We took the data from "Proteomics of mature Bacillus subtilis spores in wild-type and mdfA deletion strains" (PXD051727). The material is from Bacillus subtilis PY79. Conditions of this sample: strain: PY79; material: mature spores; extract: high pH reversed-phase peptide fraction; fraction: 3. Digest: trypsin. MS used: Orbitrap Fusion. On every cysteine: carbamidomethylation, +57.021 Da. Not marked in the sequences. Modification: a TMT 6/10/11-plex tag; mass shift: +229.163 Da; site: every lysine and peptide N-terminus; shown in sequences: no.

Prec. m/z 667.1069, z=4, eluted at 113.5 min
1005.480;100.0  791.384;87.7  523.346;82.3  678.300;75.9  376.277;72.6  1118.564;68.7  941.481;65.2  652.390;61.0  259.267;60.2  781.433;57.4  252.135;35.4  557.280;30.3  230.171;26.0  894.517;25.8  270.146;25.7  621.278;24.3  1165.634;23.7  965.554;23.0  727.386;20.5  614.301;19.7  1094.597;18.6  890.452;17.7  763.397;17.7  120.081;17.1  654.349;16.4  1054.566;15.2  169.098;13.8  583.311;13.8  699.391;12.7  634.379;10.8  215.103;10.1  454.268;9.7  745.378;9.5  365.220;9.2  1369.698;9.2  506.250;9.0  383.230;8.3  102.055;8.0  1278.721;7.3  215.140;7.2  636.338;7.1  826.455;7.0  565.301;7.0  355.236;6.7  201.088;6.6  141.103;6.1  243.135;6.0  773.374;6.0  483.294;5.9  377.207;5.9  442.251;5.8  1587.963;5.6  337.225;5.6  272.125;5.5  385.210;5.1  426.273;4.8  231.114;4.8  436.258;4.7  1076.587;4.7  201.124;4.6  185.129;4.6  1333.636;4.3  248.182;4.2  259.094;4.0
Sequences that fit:
  M(+15.99)EN(+0.98)GIVDLPATLAEALEEFK, secure
Mods: oxidation on M1 and deamidation on N3; Elemental formula: C113[13C]8H195N23[15N]2O39S; Calculated mass: 2664.3974 Da; Error: +0.4 ppm; Cleavages seen: 17 of 19; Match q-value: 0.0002; Source protein: Glutamine synthetase (glnA, P12425); Species: Bacillus subtilis; Order not shown by the fragments: P9-T11
Peak identities:
376.277 y1
523.346 y2
652.390 y3
781.433 y4
894.517 y5
965.554 y6
1094.597 y7
1165.634 y8
1278.721 y9
377.207 b1
506.250 b2
621.278 b3
678.300 b4
791.384 b5
890.452 b6
1005.480 b7
1118.564 b8
634.379 y3-18
1076.587 y7-18
442.251 b2-64
557.280 b3-64
614.301 b4-64
727.386 b5-64
773.374 b5-18
826.455 b6-64
941.481 b7-64
1054.566 b8-64
1369.698 b11-18
141.103 internal-PA-28
169.098 internal-PA
185.129 internal-LA
201.088 internal-AE
215.103 internal-VD
215.140 internal-TL
243.135 internal-LE
252.135 internal-PAT-18
259.094 internal-EE
270.146 internal-PAT
272.125 internal-AEA
383.230 internal-LPAT
385.210 internal-N(+0.98)GIV
454.268 internal-PATLA
583.311 internal-PATLAE
102.055 imm(E)
120.081 imm(F)
230.171 tag ion